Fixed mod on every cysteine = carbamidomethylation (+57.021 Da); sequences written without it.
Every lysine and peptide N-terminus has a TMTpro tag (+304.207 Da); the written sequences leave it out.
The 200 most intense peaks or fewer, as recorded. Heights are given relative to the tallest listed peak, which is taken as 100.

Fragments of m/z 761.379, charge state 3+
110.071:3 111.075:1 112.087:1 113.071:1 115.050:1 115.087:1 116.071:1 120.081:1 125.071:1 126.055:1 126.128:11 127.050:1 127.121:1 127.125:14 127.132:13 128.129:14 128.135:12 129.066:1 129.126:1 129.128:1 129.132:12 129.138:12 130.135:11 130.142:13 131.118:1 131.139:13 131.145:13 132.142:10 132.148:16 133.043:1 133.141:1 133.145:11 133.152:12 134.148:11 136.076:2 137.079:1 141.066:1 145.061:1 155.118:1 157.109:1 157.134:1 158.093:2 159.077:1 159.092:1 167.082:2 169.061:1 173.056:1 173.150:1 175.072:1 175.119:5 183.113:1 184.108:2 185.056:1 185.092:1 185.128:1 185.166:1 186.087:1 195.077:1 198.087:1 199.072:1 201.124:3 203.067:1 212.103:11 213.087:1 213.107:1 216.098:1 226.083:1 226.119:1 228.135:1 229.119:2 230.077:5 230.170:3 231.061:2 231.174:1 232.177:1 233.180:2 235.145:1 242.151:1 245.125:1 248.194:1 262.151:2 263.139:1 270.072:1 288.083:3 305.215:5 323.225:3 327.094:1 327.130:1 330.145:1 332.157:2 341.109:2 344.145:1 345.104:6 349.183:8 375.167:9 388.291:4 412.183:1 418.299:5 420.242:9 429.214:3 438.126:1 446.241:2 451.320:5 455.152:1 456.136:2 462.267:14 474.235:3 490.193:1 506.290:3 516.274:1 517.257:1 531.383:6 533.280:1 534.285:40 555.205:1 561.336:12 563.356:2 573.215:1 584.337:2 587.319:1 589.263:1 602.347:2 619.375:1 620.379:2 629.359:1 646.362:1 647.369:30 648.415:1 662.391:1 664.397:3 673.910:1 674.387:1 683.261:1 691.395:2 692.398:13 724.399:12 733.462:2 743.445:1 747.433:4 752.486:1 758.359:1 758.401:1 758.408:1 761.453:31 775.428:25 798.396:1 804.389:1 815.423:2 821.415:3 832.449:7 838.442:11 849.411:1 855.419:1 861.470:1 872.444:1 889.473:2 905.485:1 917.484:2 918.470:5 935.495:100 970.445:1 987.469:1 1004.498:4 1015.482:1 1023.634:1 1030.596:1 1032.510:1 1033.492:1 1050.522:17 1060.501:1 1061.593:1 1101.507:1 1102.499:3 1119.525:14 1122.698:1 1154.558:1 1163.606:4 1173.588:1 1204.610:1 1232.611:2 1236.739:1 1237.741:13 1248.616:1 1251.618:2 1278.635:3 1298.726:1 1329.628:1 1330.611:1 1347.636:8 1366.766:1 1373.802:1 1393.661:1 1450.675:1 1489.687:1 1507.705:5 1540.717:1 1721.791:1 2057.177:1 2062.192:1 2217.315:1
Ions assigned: 112.087 = Imm-R-NH3, 115.050 = GG internal, 126.128 = reporter ion, 127.121 = reporter ion, 127.125 = reporter ion, 127.132 = reporter ion, 128.129 = reporter ion, 128.135 = reporter ion, 129.126 = reporter ion, 129.128 = reporter ion, 129.132 = reporter ion, 129.138 = reporter ion, 130.135 = reporter ion, 130.142 = reporter ion, 131.139 = reporter ion, 131.145 = reporter ion, 132.142 = reporter ion, 132.148 = reporter ion, 133.141 = reporter ion, 133.145 = reporter ion, 133.152 = reporter ion, 134.148 = reporter ion, 136.076 = Imm-Y, 137.079 = Imm-Y isotope, 145.061 = GD-CO internal, 157.109 = y1-H2O, 158.093 = y1-NH3, 173.056 = GD internal, 175.072 = SS internal, 175.119 = y1, 183.113 = LS-H2O internal, 184.108 = PN-CO internal, 185.092 = DP-CO internal, 186.087 = QG internal, 201.124 = LS internal, 203.067 = DD-CO internal, 212.103 = PN internal, 213.087 = DP internal, 213.107 = PN internal isotope, 228.135 = NL internal, 229.119 = DL internal, 230.077 = GGD internal, 231.061 = DD internal, 235.145 = YV-CO internal, 242.151 = LQ internal, 245.125 = y2-NH3, 262.151 = y2, 263.139 = YV internal, 288.083 = GDD internal, 305.215 = cleaved tag, 327.130 = DPN internal, 332.157 = y3-NH3, 344.145 = DDL internal, 345.104 = GGDD internal, 349.183 = y3, 375.167 = PNY internal, 420.242 = b1, 462.267 = y4, 474.235 = PNYV internal, 490.193 = DPNY internal, 506.290 = a2, 516.274 = b2-H2O, 517.257 = b2-NH3, 534.285 = b2, 561.336 = y5, 587.319 = PNYVL internal, 619.375 = a3, 629.359 = b3-H2O, 647.369 = b3, 724.399 = y6, 747.433 = a4, 758.401 = b4-NH3, 775.428 = b4, 815.423 = b5-NH3, 821.415 = y7-NH3, 832.449 = b5, 838.442 = y7, 861.470 = a6, 872.444 = b6-NH3, 889.473 = b6, 917.484 = y8-H2O, 918.470 = y8-NH3, 935.495 = y8, 987.469 = b7-NH3, 1004.498 = b7, 1032.510 = y9-H2O, 1033.492 = y9-NH3, 1050.522 = y9, 1101.507 = b8-H2O, 1102.499 = b8-NH3, 1119.525 = b8, 1163.606 = y10, 1204.610 = a9, 1232.611 = b9, 1278.635 = y11, 1329.628 = b10-H2O, 1330.611 = b10-NH3, 1347.636 = b10, 1393.661 = y12, 1450.675 = y13, 1489.687 = y14-H2O, 1507.705 = y14, 1540.717 = b12-H2O, 1721.791 = b13
Candidates, best first:
* DNLQGGDDLDPNYVLSSR: very strong
Molecular formula: C90[13C]7H153N25[15N]2O36
Intensity explained: 79%
Cleavages seen: 17 of 17
From protein: Creatine kinase B-type (Ckb, P07335)
Residues: 113-130
Observed mass: 2281.115 Da
Cleavage: one end was not made by the enzyme
Stretches of unproven order: none

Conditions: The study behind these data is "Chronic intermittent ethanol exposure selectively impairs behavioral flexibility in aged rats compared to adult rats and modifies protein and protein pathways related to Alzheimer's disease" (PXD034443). This sample is of Rattus norvegicus origin. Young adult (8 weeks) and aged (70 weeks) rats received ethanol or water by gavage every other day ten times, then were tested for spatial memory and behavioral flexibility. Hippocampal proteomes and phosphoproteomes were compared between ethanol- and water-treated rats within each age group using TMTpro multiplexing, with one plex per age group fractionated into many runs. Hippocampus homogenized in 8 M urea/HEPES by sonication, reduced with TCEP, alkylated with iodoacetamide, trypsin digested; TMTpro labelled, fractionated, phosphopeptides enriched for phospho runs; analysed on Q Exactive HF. Sample details: material: hippocampus; time: young adult (8 weeks old at start); tmt mix: ethanol gavage and water gavage rats; fraction: 11. Protease: trypsin. Instrument | Q Exactive HF.